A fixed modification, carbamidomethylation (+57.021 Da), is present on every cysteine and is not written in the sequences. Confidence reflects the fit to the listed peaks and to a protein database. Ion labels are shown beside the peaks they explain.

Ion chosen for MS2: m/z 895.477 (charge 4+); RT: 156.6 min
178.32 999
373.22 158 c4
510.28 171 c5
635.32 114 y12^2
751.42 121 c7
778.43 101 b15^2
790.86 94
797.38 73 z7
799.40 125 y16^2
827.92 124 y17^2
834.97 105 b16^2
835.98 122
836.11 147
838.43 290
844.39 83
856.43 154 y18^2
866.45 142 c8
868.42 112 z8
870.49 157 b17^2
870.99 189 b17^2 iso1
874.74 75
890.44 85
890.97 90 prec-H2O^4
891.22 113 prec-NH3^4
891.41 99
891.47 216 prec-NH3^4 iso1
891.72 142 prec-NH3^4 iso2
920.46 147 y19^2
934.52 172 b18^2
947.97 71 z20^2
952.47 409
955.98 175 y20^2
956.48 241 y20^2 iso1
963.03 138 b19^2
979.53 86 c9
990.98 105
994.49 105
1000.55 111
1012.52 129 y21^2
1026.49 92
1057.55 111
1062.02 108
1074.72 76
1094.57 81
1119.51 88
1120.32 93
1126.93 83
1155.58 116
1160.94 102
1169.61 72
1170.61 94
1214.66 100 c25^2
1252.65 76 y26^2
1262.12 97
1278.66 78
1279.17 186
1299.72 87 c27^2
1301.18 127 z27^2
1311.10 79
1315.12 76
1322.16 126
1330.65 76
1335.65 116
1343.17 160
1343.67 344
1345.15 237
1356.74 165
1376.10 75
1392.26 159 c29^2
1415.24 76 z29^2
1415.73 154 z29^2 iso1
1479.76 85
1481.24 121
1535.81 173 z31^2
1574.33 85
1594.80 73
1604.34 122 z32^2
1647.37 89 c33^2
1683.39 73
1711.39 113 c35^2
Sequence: ANIGHLQDLLPALQALAQGGTAVGTGINAHPEFAGR 99%
Modifications: none | Chemical formula: C157H252N48O48 | Theoretical neutral mass: 3577.8754 Da | Matched intensity: 44% | Bond coverage: 19 of 35 | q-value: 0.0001 | Neutral mass: 3577.879 Da

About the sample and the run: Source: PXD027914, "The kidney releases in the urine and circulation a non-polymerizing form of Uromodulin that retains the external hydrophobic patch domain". Conditions of this sample: organism: Homo sapiens; method: Orbitrap Fusion Lumos, trypsin digest, EThcD. The peptides result from digestion with trypsin. Spectra were acquired by EThcD fragmentation.